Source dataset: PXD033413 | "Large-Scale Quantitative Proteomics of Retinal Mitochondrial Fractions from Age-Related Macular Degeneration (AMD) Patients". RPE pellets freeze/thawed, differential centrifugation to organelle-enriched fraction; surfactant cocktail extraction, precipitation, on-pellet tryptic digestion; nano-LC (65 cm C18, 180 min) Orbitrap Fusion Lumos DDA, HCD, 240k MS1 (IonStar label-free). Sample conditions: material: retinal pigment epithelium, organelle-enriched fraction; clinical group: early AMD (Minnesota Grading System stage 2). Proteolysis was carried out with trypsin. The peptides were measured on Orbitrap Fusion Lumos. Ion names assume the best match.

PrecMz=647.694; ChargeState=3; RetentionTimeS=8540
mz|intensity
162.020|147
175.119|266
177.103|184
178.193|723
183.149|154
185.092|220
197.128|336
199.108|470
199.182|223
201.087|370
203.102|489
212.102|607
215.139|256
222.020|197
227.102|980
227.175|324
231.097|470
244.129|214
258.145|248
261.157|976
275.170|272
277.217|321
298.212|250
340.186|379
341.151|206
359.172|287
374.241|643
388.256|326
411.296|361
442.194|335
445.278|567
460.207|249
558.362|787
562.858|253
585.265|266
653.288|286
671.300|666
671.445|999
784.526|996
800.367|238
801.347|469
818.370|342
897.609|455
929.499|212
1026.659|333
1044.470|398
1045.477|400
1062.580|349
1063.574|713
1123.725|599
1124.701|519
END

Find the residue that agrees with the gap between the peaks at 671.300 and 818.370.
The two peaks differ by 147.070; this matches phenylalanine (F), residue mass 147.068.

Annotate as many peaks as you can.
  261.157 y2
  374.241 y3
  445.278 y4
  558.362 y5
  671.445 y6
  784.526 y7
  897.609 y8
  1026.659 y9
  1123.725 y10
  460.207 b4
  671.300 b6
  818.370 b7
  1044.470 b9
  244.129 y2-NH3
  212.102 b2-H2O
  442.194 b4-H2O
  653.288 b6-H2O
  800.367 b7-H2O
  801.347 b7-NH3
  185.092 internal TT-H2O
  199.108 internal EP-CO
  199.182 internal IL-CO
  203.102 internal TT
  227.102 internal EP
  227.175 internal IL
  231.097 internal TE
  298.212 internal LIA
  340.186 internal PEI
  359.172 internal PNF
  411.296 internal LLIA
  585.265 internal PNFPE
  1045.477 b9 iso1

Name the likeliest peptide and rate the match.
QTTEPNFPEILLIAINK
Confidence in the match: secure
Also possible: none

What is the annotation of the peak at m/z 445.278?
m/z: 445.278 | Ion: y4 | Description: the last 4 residues (AINK), charge 1+